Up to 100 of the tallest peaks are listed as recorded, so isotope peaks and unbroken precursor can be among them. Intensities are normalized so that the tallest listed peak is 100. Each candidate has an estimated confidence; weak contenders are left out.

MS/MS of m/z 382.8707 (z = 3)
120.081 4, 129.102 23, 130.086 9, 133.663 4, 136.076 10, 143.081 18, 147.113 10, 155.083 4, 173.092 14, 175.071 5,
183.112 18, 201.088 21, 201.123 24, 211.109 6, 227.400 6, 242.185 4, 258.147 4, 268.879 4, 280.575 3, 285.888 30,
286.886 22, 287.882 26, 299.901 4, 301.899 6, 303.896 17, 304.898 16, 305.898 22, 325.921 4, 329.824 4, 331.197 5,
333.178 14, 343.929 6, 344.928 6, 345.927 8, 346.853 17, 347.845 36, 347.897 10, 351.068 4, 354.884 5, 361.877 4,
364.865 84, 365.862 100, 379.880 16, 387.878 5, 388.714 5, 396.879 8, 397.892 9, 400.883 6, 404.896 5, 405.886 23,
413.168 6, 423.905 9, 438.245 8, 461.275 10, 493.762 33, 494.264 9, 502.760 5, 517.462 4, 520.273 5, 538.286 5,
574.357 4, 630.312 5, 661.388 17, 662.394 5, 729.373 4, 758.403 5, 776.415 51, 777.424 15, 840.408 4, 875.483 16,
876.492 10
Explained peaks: y1 147.113, y3 333.178, y4 461.275, y5 574.357, y6 661.388, y6²⁺ 331.197, y7 776.415, y7²⁺ 388.714, y8 875.483, y8²⁺ 438.245, y10²⁺ 538.286, b2 143.081, y1-H2O 129.102, y1-NH3 130.086, y2-H2O 258.147, y7-H2O 758.403, y9-H2O²⁺ 493.762, y9-H2O²⁺ M+1 494.264, y6 M+1 662.394, y7 M+1 777.424, y8 M+1 876.492
Call: AAEVDSLKGEK
Conf.: 99%
PTMs: none; Precursor mass error: -2.2 ppm; Intensity explained: 29%; Backbone bonds with an ion: 9 of 10; Protein: Peptide chain release factor 2 (prfB, Q2MGI2); Protein positions: 301-311; Organism: Streptococcus pneumoniae; Neutral mass: 1145.590 Da; Order not shown by the fragments: G9-E10

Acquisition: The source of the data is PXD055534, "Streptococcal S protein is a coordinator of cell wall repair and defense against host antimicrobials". In terms of species, the sample is from Streptococcus pneumoniae D39. Recorded for this sample: strain: D39; material: cell lysate; medium: C+Y medium; time: exponential phase (OD600 0.2); extract: GFP-Trap pull-down. The peptides come from proteins digested with trypsin. The measurements were made on Orbitrap Exploris 480.